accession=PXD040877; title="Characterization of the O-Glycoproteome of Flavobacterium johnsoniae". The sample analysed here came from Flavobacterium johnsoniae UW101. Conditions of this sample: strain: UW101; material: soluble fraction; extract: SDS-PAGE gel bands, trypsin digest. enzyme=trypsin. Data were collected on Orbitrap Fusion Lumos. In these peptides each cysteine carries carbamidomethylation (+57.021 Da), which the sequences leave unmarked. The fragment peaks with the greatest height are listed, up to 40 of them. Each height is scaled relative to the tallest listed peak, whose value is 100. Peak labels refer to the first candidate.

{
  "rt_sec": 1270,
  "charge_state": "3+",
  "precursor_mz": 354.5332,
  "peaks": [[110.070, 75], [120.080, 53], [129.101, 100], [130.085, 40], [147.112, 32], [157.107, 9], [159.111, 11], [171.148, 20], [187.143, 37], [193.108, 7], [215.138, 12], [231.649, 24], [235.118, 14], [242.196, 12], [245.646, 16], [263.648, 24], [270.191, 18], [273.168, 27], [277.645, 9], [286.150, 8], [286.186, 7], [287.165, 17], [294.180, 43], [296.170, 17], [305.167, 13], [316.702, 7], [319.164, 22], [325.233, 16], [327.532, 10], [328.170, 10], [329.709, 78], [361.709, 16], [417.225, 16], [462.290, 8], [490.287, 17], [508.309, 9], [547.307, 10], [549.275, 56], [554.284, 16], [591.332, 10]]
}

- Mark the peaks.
  y1 +K 147.11 | y2 +F 294.18 | y4 +TI 508.31 | b2 +RL 270.19 | b3 +M(ox) 417.23 | b4 +H 554.28 | b4^2 277.65 | b5^2 +T 328.17 | y1-18 129.10 | y1-17 130.09 | b4-64 490.29 | b5-64 591.33 | b5-18^2 319.16 | a2 242.20 | imm. H 110.07 | imm. F 120.08

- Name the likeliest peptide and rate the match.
  1. RLM(ox)HTIFK (prob. 99%)